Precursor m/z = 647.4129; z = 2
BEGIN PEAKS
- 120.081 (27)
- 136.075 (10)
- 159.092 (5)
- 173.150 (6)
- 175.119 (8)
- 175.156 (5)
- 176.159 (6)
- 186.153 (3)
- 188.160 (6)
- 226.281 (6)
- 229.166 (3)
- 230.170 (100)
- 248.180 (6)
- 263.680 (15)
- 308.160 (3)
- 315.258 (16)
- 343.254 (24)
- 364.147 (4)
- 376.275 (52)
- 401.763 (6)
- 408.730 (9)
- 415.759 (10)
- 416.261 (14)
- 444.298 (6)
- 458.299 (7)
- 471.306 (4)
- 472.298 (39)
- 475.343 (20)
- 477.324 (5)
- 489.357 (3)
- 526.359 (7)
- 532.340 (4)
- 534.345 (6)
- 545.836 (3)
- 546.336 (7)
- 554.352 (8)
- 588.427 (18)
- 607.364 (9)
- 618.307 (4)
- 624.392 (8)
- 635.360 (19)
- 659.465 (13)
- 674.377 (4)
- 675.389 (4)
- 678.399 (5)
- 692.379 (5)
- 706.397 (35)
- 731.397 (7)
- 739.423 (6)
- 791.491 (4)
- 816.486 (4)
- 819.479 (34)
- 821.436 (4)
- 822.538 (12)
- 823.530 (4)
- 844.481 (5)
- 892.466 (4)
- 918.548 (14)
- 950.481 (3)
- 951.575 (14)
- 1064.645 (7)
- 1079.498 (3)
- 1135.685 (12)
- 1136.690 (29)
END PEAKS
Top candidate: [TMT6plex]-LEYALVK[TMT6plex], high
Modified residues: a TMT 6/10/11-plex tag on the N-terminus and a TMT 6/10/11-plex tag on K7; Formula: C56[13C]8H106N10[15N]2O15; Calculated monoisotopic mass: 1292.8110 Da; From protein: Methionine synthase (MTR, Q99707); Residues: 675-681; Protein's organism: Homo sapiens; Residues whose order the peaks leave open: none
Assignments:
m/z 376.275: y1
m/z 475.343: y2
m/z 588.427: y3
m/z 659.465: y4
m/z 951.575: y6
m/z 343.254: b1
m/z 472.298: b2
m/z 635.360: b3
m/z 706.397: b4
m/z 819.479: b5
m/z 918.548: b6
m/z 315.258: a1
m/z 444.298: a2
m/z 607.364: a3
m/z 678.399: a4
m/z 791.491: a5
m/z 364.147: EYA internal
m/z 136.075: Y immonium
m/z 230.170: tag ion

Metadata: The biological source of the sample is Homo sapiens. Sample details: strain: SaOS-2; material: osteosarcoma cells; tmt mix: MST4 overexpression and empty vector control, three replicates each. Protein digestion was performed with trypsin. The mass spectrometer used was Orbitrap Fusion, with HCD as the fragmentation method.